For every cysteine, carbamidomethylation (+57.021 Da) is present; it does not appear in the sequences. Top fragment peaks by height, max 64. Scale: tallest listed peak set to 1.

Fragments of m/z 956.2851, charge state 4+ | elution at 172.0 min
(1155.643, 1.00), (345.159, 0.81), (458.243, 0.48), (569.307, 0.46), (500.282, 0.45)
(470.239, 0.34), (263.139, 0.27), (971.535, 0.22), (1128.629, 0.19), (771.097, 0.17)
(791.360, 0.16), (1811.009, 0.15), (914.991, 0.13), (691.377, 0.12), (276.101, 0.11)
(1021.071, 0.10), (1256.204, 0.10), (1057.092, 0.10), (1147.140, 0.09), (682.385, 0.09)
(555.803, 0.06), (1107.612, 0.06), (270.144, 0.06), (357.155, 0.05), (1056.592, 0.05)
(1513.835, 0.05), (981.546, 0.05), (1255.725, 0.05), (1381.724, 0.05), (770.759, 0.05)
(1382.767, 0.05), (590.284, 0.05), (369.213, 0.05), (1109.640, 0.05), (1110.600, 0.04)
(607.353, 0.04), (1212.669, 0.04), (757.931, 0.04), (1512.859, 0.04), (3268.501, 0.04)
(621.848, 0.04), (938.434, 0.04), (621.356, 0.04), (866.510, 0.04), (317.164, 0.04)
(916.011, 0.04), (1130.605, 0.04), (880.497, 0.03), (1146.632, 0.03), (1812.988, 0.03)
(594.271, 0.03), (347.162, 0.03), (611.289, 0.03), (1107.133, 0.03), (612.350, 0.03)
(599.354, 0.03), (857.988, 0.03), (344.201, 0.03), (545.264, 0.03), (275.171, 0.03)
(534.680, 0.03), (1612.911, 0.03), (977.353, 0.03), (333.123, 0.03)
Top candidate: VGTFTKVFTFLASLPTAVLDTVYQIRSPVAVPQGAK [confident, 99%]
Modifications: none
Molecular formula: C179H285N43O49
Error: -0.5 ppm
Matched intensity: 51%
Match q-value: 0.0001
Taxon: Nematostella vectensis
Peak assignments:
- int(VY), 263.139
- int(PTA), 270.144
- y3, 275.171
- int(ASLP), 369.213
- y5, 500.282
- b10-H2O++, 555.803
- y6, 599.354
- b11-H2O++, 612.350
- b11++, 621.356
- b13-H2O++, 691.377
- y22+++, 770.759
- y9, 866.510
- b8, 880.497
- y17++, 914.991
- y18++, 971.535
- b9, 981.546
- y19++, 1021.071
- y20++, 1056.592
- y20++ M+1, 1057.092
- y21++, 1107.133
- y11, 1109.640
- b10-H2O, 1110.600
- b10, 1128.629
- b22-NH3++, 1146.632
- y22-NH3++, 1147.140
- y22++, 1155.643
- y24++, 1255.725
- b13-H2O, 1381.724
- b14, 1512.859
- y14, 1513.835
- y15, 1612.911
- y17-H2O, 1811.009

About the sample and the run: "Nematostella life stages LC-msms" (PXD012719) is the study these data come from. Origin (species): Nematostella vectensis. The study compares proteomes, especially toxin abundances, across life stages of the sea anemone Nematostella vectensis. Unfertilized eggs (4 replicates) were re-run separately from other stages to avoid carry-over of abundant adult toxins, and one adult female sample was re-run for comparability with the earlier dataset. Enzyme used for proteolysis: trypsin. Tandem mass spectra were obtained on Q Exactive by means of HCD fragmentation.